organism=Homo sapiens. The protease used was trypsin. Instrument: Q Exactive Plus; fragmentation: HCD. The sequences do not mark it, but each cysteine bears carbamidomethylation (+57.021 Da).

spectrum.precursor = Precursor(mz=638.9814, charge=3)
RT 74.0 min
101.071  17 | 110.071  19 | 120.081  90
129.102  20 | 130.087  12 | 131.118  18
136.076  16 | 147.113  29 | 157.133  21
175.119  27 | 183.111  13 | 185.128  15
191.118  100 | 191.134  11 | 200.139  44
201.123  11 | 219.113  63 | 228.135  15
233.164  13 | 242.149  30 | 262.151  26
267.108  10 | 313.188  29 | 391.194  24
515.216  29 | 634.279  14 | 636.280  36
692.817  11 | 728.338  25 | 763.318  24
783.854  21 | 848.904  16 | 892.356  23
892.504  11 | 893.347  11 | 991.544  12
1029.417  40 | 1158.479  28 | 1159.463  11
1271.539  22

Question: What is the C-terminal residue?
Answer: Arginine, symbol R.

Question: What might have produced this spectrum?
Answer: AFLQAILEHEEQDESR 99%

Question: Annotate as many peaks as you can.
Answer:
  101.071 immonium Q
  110.071 immonium H
  120.081 immonium F
  157.133 int AI-CO
  175.119 y1
  185.128 int AI
  191.118 a2
  219.113 b2
  242.149 int LQ
  262.151 y2
  267.108 int EH
  313.188 int LQA
  391.194 y3
  515.216 y8++
  634.279 y5
  636.280 y10++
  692.817 y11++
  728.338 y12++
  763.318 y6
  783.854 y13-NH3++
  848.904 y14++
  892.356 y7
  1029.417 y8
  1158.479 y9
  1271.539 y10

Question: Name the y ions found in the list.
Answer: y1, y2, y3, y5, y6, y7, y8, y9, y10, y11, y12 and y14.